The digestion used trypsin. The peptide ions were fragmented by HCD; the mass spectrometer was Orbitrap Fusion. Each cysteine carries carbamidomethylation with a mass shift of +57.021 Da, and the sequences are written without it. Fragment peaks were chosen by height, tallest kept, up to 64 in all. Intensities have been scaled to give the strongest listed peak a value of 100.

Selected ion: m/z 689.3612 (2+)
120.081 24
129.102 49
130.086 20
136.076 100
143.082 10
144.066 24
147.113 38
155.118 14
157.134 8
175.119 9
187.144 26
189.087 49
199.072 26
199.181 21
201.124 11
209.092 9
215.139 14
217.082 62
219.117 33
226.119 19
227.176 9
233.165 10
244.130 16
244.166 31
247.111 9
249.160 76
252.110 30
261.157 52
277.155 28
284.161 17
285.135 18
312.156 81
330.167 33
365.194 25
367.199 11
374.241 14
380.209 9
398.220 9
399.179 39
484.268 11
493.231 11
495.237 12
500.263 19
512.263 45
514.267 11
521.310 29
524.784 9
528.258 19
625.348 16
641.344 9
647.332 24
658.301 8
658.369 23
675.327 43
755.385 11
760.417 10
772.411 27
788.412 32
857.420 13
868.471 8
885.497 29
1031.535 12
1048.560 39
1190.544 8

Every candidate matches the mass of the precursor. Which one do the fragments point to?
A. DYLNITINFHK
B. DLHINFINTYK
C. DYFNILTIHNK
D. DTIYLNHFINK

It is D, DTIYLNHFINK. Tally of matched b and y ions: 3 for A, 1 for B, 3 for C and 13 for D.

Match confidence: very high, 99%
Ions assigned:
120.081 imm. F
129.102 y1-H2O
130.086 y1-NH3
136.076 imm. Y
147.113 y1
187.144 int(TI-CO)
189.087 a2
199.072 b2-H2O
215.139 int(TI)
217.082 b2
244.130 y2-NH3
249.160 int(IY-CO)
252.110 int(NH)
261.157 y2
277.155 int(IY)
285.135 int(HF)
312.156 b3-H2O
330.167 b3
365.194 int(LNH)
374.241 y3
398.220 int(HFI)
399.179 int(NHF)
493.231 b4
512.263 int(LNHF)
521.310 y4
524.784 y8++
528.258 int(YLNH)
641.344 y5-NH3
658.369 y5
755.385 y6-NH3
772.411 y6
857.420 b7
868.471 y7-NH3
885.497 y7
1031.535 y8-NH3
1048.560 y8